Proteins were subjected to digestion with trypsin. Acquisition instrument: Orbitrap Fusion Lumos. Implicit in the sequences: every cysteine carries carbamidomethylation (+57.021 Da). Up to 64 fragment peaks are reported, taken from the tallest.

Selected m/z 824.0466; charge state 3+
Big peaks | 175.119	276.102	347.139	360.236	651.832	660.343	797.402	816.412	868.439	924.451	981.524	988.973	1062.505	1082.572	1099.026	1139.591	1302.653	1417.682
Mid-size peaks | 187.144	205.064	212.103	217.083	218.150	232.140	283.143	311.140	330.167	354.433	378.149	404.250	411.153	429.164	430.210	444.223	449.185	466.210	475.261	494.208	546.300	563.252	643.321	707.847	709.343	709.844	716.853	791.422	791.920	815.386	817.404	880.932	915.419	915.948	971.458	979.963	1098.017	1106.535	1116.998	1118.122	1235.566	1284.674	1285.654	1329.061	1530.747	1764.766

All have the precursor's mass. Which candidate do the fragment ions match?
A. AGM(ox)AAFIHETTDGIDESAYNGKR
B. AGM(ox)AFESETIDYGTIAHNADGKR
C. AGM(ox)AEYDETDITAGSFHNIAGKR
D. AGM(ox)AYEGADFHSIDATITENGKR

It is B, AGM(ox)AFESETIDYGTIAHNADGKR. Ion types: b and y; matched: 8 for A, 23 for B, 6 for C and 6 for D.

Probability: 99%
Interpreted peaks: 1139.59 [y11], 360.24 [y3], 276.10 [b3], 1417.68 [y13], 868.44 [y8], 1302.65 [y12], 797.40 [y7], 924.45 [y17++], 988.97 [y18++], 660.34 [y6], 981.52 [y9], 1062.51 [y19++], 347.14 [b4], 651.83 [y12++], 175.12 [y1], 816.41 [y15++], 1082.57 [y10], 546.30 [y5], 979.96 [y18-H2O++], 1098.02 [y20++], 709.84 [y13++ iso1], 283.14 [b4-CH4SO], 205.06 [internal-GM(ox)], 430.21 [b5-CH4SO], 709.34 [y13++], 475.26 [y4], 212.10 [b3-CH4SO], 880.93 [y16++], 466.21 [a5], 330.17 [internal-TID], 643.32 [y6-NH3], 217.08 [internal-ES], 1235.57 [precursor++], 494.21 [b5]